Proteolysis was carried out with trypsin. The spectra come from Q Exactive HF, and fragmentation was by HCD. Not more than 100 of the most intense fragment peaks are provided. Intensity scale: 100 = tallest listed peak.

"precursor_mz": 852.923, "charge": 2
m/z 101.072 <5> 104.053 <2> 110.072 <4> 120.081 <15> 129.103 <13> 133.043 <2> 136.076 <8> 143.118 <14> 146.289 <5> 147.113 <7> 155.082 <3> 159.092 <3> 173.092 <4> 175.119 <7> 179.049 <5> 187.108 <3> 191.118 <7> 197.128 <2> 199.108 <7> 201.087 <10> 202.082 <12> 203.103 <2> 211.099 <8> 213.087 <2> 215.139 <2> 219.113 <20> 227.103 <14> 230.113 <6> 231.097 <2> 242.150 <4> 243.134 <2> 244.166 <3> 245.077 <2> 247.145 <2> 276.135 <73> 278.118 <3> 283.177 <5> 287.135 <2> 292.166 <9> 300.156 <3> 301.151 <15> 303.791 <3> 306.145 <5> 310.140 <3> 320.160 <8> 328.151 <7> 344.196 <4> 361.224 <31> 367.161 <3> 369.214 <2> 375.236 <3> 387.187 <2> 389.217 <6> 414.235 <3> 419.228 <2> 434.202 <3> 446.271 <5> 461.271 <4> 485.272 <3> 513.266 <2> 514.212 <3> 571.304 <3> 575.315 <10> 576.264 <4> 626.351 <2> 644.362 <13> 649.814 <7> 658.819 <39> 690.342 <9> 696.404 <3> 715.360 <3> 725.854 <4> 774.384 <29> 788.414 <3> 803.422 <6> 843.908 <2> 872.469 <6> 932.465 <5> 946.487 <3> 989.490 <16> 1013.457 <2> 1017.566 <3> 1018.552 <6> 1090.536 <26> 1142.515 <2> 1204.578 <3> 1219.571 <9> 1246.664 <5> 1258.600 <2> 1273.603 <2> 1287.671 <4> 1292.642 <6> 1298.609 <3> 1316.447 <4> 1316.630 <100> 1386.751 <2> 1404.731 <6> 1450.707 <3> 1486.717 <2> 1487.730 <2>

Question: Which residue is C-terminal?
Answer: That is arginine (R).

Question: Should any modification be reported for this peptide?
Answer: No reportable modification.

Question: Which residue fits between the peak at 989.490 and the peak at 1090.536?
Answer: gap=101.046; residue=threonine (T); residue mass=101.048

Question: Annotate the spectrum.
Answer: Imm-F = 120.081; int(AT-H2O) = 155.082; int(AT) = 173.092; y(1) = 175.119; a(2) = 191.118; int(PE-CO) = 199.108; int(EA) = 201.087; int(ET-CO) = 203.103; int(ET-H2O) = 213.087; int(EI-CO) = 215.139; b(2) = 219.113; int(PE) = 227.103; int(ET) = 231.097; int(AGL) = 242.150; int(EI) = 243.134; int(DE) = 245.077; b(3) = 276.135; int(GEI) = 300.156; int(PET-H2O) = 310.140; int(PET) = 328.151; a(4) = 361.224; y(3) = 375.236; b(4) = 389.217; y(4) = 446.271; int(PETGE) = 514.212; y(5) = 575.315; y(12)-H2O(2+) = 649.814; y(12)(2+) = 658.819; y(6) = 690.342; y(13)(2+) = 715.360; y(7) = 803.422; p-H2O(2+) = 843.908; y(8) = 932.465; y(9) = 989.490; y(10) = 1090.536; y(11) = 1219.571; y(12)-H2O = 1298.609; y(12) = 1316.630

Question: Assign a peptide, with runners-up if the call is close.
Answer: FAGLPETGEIDEATVR (90%)

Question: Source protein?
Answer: Matrilysin-like (LOC116291177, A0A6P8HNB5, Actinia tenebrosa), residues 55 to 70 (not unique: other genes encoding it, 2).